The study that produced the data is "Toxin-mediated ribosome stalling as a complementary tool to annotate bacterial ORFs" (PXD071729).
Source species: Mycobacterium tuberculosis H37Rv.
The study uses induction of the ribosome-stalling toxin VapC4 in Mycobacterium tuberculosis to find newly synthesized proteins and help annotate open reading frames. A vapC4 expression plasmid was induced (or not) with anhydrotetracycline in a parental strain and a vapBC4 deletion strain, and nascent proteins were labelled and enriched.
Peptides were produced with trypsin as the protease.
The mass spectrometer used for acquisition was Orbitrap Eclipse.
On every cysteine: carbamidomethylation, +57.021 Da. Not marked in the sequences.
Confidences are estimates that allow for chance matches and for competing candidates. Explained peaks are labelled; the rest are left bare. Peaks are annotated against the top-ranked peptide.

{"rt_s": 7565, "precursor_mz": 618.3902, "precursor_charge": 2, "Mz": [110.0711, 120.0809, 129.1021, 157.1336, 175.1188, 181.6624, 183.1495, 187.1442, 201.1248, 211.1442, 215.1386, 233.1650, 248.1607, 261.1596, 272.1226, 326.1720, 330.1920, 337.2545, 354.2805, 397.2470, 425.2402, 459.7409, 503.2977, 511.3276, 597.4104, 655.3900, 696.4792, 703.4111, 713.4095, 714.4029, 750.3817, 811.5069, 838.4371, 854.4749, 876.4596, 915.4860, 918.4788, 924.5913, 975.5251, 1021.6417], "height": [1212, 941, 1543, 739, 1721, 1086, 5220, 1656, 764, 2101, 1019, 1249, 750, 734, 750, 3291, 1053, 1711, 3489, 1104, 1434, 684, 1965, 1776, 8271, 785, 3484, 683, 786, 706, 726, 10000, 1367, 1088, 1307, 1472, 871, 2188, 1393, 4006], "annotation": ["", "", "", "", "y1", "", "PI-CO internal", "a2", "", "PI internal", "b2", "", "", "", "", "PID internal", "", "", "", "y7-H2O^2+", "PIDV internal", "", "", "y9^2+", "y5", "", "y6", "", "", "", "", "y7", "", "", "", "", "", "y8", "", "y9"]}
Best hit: ITPIDVPLIVR
Chance of being right: 0.99
PTMs: none; Precursor error: +0.8 ppm; Matched intensity: 61%; Cleavages seen: 6 of 10; Neutral mass: 1234.766 Da; Order not fixed by the main ion series: I1-T2, P7-V10